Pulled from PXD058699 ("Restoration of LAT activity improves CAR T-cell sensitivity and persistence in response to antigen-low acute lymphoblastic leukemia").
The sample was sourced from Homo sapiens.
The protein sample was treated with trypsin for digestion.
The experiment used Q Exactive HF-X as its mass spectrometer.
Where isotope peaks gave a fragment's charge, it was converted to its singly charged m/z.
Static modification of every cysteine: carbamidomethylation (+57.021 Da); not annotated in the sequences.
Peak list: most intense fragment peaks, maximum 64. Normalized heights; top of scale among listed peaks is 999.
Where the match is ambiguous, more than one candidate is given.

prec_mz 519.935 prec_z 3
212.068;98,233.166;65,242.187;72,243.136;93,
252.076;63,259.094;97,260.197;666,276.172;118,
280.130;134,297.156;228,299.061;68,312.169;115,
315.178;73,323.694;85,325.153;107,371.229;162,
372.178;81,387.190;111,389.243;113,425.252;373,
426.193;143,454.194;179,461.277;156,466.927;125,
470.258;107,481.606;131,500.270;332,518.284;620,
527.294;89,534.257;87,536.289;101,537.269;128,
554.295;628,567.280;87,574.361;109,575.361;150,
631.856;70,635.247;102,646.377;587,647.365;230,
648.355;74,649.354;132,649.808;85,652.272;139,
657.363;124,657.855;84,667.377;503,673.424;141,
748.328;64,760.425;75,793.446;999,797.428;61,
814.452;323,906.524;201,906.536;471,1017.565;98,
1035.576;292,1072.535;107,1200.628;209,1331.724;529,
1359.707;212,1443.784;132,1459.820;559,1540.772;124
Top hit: KS[Phospho]NLELFKEELK - high, 99%
Mods: phosphorylation on S2
Elemental formula: C67H113N16O24P
Calculated monoisotopic mass: 1556.7851 Da
Explained intensity: 64%
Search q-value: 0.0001
Protein: U2 snRNP-associated SURP motif-containing protein (U2SURP, O15042)
Location: 201-212
Neutral mass: 1556.783 Da
Residues the ladder does not order: K1-S2, N3-L4, L11-K12
Labelled peaks: 242.187 y2-18; 243.136 internal LE; 259.094 internal EE; 260.197 y2; 276.172 internal FK; 312.169 b3-98; 315.178 y5-17^2; 323.694 y5^2; 371.229 y3-18; 372.178 internal EEL; 387.190 internal KEE; 389.243 y3; 425.252 b4-98; 500.270 y4-18; 518.284 y4; 534.257 internal FKEE; 536.289 b9-98^2; 554.295 b5-98; 631.856 y10^2; 635.247 b5-17; 646.377 y5; 649.808 b10^2; 652.272 b5; 657.363 b11-98^2; 667.377 b6-98; 748.328 b6-17; 793.446 y6; 814.452 b7-98; 906.524 y7; 1017.565 y8-18; 1035.576 y8; 1200.628 b10-98; 1331.724 y11-98